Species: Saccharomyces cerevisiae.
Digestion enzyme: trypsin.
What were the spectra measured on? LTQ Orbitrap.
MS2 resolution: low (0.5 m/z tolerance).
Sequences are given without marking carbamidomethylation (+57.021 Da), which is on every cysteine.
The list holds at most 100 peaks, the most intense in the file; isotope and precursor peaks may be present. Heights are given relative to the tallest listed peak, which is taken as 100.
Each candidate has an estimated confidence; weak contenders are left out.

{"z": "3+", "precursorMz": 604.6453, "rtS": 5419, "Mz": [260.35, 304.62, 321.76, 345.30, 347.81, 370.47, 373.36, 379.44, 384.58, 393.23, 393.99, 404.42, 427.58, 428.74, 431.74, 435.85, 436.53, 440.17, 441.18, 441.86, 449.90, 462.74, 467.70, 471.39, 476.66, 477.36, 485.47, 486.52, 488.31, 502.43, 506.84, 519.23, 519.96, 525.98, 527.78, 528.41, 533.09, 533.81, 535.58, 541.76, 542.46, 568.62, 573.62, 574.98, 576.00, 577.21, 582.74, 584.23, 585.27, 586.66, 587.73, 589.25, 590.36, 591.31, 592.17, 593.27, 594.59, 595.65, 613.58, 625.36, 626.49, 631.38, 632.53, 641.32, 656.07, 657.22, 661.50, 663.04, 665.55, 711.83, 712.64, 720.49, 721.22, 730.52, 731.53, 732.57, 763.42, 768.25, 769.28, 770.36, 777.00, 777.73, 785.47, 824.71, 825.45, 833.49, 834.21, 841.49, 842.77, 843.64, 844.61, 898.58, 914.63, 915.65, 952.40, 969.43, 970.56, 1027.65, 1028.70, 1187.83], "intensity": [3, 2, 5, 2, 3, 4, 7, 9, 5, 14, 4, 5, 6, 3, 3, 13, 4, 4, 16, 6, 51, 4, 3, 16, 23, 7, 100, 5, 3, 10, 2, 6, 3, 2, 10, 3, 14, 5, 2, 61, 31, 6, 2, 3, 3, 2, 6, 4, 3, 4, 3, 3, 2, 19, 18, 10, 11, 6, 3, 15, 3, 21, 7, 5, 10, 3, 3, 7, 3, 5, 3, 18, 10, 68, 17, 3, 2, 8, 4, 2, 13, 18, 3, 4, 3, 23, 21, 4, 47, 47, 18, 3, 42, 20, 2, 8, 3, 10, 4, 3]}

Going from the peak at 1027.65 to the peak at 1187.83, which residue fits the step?
The peaks are 160.18 apart, matching cysteine (C) with carbamidomethylation with residue mass 160.03.

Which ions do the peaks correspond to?
y2	260.35
a3	345.30
b6++	393.23
b7++	449.90
b8++	485.47
b4	488.31
y4	502.43
b9++	541.76
b10++	591.31
y10++	594.59
b5	625.36
b5 iso1	626.49
y5	631.38
y5 iso1	632.53
b11++	656.07
y11++	663.04
y12++ or b12++	720.49
y6	730.52
y6 iso1	731.53
b13++	777.00
b6	785.47
b14++ or y14-H2O++	833.49
y14++	842.77
b7	898.58
y8	914.63
y8 iso1	915.65
b8	969.43
b8 iso1	970.56
y9	1027.65
y9 iso1	1028.70
y10	1187.83

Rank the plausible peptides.
1. KEDDHCLAIVEELIK	very strong, 99%

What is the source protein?
4-aminobutyrate aminotransferase (UGA1, P17649), residues 236 to 250.

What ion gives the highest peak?
mz=485.47; ion=b8++; description=the first 8 residues (KEDDHCLA), charge 2+

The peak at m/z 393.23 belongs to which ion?
The annotation at m/z 393.23 is b6++, which stands for the first 6 residues (KEDDHC), charge 2+.